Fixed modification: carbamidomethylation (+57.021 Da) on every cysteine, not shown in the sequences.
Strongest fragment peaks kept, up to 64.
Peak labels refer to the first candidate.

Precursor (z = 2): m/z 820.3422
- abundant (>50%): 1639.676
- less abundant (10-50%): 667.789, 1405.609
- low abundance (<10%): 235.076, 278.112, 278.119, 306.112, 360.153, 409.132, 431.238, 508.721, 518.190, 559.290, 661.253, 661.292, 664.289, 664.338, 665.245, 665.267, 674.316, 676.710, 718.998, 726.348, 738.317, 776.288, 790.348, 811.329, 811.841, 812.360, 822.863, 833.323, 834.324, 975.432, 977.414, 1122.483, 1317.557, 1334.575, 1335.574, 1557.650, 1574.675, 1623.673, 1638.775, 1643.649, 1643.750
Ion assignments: y4 431.238; y5 +Q 559.290; y6 +D 674.316; y8 +WD 975.432; y9 +F 1122.483; y11 +PD 1334.575; y11 2+ 667.789; y12 +A 1405.609; b2 +M(ox)S 235.076; b3 +A 306.112; b5 +PD 518.190; b6 +F 665.267; y11-NH3 1317.557; y13-NH3 2+ 738.317; b7-H2O 833.323; a3 278.119; precursor-H2O 2+ 811.329; precursor-NH3 2+ 811.841; precursor 1639.676; PDF internal 360.153; PDFWDD internal 776.288
Call: M(ox)SAPDFWDDQNAAR
Estimated confidence: very strong
Calculated mass: 1638.6733 Da | Error: -2.1 ppm | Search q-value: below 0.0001 | Protein match: Peptide chain release factor 2 (prfB, B2UMD9) | Species: Akkermansia muciniphila | Order not fixed by the main ion series: M1-S2, P4-D5, W7-D8, N11-R14

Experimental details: Sample species: Akkermansia muciniphila ATCC BAA-835. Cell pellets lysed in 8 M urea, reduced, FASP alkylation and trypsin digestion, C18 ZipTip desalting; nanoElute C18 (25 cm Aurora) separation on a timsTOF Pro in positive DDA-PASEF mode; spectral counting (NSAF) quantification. Sample conditions: strain: ATCC BAA-835; treatment: monoculture; medium: BHI base medium; material: cell pellet; time: 24 h. The proteins had been digested by trypsin. Mass spectrometer: timsTOF Pro.